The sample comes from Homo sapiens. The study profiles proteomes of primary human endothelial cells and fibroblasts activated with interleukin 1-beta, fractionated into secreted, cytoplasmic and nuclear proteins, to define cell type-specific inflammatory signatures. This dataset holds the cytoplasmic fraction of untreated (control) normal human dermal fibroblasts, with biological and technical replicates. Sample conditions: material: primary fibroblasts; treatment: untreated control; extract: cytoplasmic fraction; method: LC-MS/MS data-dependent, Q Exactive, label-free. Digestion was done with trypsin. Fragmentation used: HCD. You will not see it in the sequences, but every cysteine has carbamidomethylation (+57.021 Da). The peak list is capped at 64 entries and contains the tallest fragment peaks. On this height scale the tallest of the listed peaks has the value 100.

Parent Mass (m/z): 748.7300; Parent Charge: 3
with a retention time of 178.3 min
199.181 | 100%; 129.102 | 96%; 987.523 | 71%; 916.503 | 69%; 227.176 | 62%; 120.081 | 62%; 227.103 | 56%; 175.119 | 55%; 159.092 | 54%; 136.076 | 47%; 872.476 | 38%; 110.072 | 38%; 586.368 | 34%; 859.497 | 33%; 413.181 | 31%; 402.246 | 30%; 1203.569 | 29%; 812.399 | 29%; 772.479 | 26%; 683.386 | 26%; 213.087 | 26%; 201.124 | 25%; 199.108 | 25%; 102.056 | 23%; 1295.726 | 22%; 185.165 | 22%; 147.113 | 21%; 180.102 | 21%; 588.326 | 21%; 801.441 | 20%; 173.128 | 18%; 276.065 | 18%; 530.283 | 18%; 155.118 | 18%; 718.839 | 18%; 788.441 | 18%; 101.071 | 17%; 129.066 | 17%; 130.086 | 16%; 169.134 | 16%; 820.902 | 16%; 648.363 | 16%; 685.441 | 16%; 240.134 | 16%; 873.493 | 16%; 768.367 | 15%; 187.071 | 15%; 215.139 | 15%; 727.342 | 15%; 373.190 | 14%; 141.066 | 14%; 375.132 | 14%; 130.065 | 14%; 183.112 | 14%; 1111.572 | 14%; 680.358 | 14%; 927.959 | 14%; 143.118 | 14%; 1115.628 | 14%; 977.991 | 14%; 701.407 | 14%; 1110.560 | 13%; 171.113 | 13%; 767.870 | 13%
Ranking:
#1 LLVCDLGNPM[Oxidation]KAGASLWGGLR: secure, 99%
PTMs: oxidation on M10
Chemical formula: C98H162N28O28S2
Calculated monoisotopic mass: 2243.1555 Da
Explained intensity: 34%
Protein: Integrin alpha-5 (ITGA5, P08648)
Organism: Homo sapiens
Peaks accounted for: a2 199.181 | y10 987.523 | y9 916.503 | b2 227.176 | y1 175.119 | Imm-W 159.092 | y4 402.246 | y13-CH4SO 1295.726 | y5 588.326 | y7 788.441 | y13-CH4SO^2+ 648.363 | internal LVC 373.190 | internal VCD 375.132 | y13^2+ 680.358 | y11 1115.628 | y6 701.407